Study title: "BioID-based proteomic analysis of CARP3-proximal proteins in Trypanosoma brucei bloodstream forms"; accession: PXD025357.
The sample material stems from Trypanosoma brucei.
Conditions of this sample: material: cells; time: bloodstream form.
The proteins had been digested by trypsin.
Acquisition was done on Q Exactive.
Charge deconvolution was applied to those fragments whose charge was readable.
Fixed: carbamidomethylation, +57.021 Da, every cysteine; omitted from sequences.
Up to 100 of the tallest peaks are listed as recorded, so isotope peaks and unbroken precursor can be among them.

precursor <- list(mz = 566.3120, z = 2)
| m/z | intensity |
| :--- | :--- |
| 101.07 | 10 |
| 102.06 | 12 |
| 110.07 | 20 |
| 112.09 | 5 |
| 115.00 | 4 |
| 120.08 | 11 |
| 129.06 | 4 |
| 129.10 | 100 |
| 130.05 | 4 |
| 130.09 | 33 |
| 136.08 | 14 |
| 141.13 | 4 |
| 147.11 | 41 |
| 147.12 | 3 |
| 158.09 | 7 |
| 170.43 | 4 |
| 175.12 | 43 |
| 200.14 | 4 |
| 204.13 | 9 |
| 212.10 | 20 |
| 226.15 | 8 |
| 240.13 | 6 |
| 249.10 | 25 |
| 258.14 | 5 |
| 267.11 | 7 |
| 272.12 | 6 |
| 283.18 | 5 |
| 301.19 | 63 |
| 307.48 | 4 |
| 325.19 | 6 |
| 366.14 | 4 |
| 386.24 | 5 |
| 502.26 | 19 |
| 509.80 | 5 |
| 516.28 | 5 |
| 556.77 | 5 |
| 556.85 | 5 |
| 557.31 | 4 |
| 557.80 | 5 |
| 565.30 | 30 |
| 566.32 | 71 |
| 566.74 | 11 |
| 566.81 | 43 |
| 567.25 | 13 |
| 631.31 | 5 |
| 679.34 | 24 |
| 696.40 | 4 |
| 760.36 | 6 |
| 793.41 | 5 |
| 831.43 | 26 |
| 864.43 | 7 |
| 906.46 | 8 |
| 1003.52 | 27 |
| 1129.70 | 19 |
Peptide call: KPNLYTNPGK, firm
Molecular formula: C51H82N14O15
Calculated monoisotopic mass: 1130.6084 Da
Intensity explained: 49%
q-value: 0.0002
From protein: Cilia-and flagella-associated protein 96 (Tb11.01.4030, Q382W0)
Location: 132-141
Species: Trypanosoma brucei
Peaks accounted for: y1-H2O (129.10); y1-NH3 (130.09); imm Y (136.08); y1 (147.11); y2 (204.13); internal PN (212.10); b2 (226.15); y3-H2O (283.18); y3 (301.19); y9²⁺ (502.26); y5 (516.28); prec-H2O²⁺ (557.31); prec-NH3²⁺ (557.80); y6 (679.34); b7 (831.43); y8 (906.46); y9 (1003.52)